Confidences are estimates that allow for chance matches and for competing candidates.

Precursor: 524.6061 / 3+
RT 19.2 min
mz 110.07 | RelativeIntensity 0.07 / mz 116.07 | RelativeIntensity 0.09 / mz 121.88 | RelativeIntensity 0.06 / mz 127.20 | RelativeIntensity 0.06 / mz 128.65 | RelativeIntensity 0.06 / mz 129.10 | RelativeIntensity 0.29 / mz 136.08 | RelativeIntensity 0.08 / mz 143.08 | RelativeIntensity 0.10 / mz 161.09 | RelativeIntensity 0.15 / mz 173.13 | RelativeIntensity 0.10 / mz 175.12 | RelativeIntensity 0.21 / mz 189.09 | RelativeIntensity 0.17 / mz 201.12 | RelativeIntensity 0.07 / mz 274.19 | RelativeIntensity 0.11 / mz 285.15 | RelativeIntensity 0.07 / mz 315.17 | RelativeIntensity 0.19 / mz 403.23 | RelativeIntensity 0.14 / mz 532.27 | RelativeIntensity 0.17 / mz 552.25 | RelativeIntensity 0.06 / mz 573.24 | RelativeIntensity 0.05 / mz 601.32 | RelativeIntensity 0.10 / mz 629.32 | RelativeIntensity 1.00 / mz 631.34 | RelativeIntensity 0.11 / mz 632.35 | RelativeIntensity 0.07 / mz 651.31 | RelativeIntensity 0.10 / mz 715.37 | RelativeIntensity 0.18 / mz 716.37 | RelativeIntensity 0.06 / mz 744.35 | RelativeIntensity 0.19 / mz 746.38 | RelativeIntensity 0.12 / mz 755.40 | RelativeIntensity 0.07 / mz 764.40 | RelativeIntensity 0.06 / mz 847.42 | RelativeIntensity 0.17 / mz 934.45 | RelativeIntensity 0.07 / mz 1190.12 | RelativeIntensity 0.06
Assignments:
* 175.12 = y1
* 274.19 = y2
* 403.23 = y3
* 532.27 = y4
* 629.32 = y5
* 315.17 = y5²⁺
* 744.35 = y6
* 189.09 = b2
* 601.32 = b6
* 715.37 = b7
* 161.09 = a2
* 173.13 = internal TV-CO
* 201.12 = internal TV
Putative IDs:
1. STVKGQNLDPEEVR: 99%
Formula: C65H110N20O25
Precursor error: +0.9 ppm
Matched intensity: 59%
Protein match: Xylulose 5-phosphate/Fructose 6-phosphate phosphoketolase N-terminal domain-containing protein (ASPBRDRAFT_137379, A0A1L9U589)
Position in protein: 18-31
Taxon: Aspergillus brasiliensis
Neutral mass: 1570.796 Da

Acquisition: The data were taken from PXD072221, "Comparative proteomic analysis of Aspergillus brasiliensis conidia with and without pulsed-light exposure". Sample source (organism): Aspergillus brasiliensis CBS 101740. Experimental condition: strain: CBS 101740; material: conidia; treatment: untreated control; dose: 0 J/cm2. The enzyme used for digestion was trypsin. Which instrument? Q Exactive HF.